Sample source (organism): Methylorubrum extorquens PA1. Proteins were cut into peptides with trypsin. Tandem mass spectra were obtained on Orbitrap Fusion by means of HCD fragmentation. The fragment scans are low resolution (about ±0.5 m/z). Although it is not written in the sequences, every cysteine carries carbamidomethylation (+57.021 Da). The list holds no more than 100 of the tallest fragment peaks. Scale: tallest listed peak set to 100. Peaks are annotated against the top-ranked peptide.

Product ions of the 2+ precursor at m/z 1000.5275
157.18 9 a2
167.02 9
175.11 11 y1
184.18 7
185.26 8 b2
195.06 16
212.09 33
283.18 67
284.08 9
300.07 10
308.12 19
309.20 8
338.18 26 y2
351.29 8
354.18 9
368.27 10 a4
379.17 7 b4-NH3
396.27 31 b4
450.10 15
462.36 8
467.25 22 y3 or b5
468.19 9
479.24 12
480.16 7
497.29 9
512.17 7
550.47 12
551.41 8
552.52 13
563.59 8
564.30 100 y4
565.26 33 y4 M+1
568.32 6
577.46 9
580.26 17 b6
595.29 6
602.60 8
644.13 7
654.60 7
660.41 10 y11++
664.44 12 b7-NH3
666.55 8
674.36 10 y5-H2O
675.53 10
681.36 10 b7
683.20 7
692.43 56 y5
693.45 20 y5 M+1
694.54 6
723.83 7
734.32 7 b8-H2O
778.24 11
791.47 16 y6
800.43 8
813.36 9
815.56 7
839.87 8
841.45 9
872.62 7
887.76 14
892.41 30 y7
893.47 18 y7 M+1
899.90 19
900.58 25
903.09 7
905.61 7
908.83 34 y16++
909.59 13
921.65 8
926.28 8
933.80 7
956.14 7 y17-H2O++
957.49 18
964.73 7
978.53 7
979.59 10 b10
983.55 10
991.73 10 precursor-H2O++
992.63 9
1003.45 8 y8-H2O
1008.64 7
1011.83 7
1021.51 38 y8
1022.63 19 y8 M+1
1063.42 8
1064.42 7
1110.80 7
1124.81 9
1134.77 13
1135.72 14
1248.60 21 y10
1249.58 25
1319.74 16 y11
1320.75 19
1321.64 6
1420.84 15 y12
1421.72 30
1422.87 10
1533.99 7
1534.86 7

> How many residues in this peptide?
The peptide has 18 residues.

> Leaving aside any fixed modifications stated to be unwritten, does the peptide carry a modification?
No, none.

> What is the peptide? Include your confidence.
ALPNALTANLETVQPEYR
P(correct): 99%
Other candidates: none in contention

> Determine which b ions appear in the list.
b2, b4, b6, b7 and b10.

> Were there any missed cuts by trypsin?
Missed cleavages: none.

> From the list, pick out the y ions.
y1, y2, y4, y5, y6, y7, y8, y10, y11, y12 and y16.